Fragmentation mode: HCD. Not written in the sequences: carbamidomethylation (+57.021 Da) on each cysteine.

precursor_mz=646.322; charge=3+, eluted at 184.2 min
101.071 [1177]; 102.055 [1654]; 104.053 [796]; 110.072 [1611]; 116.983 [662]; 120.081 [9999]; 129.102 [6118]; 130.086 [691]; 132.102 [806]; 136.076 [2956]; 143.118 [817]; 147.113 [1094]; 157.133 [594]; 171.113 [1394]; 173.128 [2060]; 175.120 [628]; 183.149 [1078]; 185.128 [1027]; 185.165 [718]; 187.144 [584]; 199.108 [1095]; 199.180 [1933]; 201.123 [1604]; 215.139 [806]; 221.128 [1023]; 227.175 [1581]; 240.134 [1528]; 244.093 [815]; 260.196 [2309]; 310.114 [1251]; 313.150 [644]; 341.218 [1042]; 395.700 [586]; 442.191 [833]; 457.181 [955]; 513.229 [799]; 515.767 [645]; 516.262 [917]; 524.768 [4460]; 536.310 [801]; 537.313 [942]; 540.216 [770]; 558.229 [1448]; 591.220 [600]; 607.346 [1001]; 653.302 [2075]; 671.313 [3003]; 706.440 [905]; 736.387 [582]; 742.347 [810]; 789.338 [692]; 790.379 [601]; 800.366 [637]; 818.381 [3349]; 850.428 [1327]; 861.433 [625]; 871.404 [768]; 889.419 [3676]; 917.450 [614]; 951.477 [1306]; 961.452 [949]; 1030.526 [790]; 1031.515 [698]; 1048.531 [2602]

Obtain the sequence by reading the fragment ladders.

For the precursor at m/z 646.322 in charge state 3+, the neutral mass is 1935.944 Da.

The y ions, taken from the C-terminus, build up from water plus a proton (19.018):
y1 132.102: +113.084 = L/I
y2 260.196: +128.094 = K
y4 536.310: +276.114 = a gap, perhaps E + F
y5 607.346: +71.036 = A
y6 736.387: +129.041 = E
y7 850.428: +114.041 = N
y8 951.477: +101.049 = T
y9 1048.531: +97.054 = P
Gap between the last y ion and the whole peptide (MH+): 888.42 = an open gap

b series read N-terminus first; origin at a proton (1.007):
b ion 310.114: +309.107 = an open gap
b ion 457.181: +147.067 = F
b ion 558.229: +101.048 = T
b ion 671.313: +113.084 = L/I
b ion 818.381: +147.068 = F
b ion 889.419: +71.038 = A

Result: [309.107 Da]FTLFAPTNEA[276.114 Da]KL, incomplete where a mass is shown. Read L as L or I.

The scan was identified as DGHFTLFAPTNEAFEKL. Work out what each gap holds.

The gap of 309.107 is DGH, calculated 309.107.
The gap of 276.114 is FE, calculated 276.111.
The whole peptide comes to 1935.937 Da, against 1935.944 measured.

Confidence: 99%
Fragment assignments: 102.055 (E immonium), 110.072 (H immonium), 120.081 (F immonium), 132.102 (y1), 171.113 (int. PT-CO), 187.144 (int. TL-CO), 199.108 (int. PT), 215.139 (int. TL), 244.093 (int. NE), 260.196 (y2), 310.114 (b3), 313.150 (int. PTN), 442.191 (int. PTNE), 457.181 (b4), 513.229 (int. PTNEA), 515.767 (y9-H2O²⁺), 524.768 (y9²⁺), 536.310 (y4), 540.216 (b5-H2O), 558.229 (b5), 607.346 (y5), 653.302 (b6-H2O), 671.313 (b6), 736.387 (y6), 800.366 (b7-H2O), 818.381 (b7), 850.428 (y7), 871.404 (b8-H2O), 889.419 (b8), 951.477 (y8), 1030.526 (y9-H2O), 1048.531 (y9)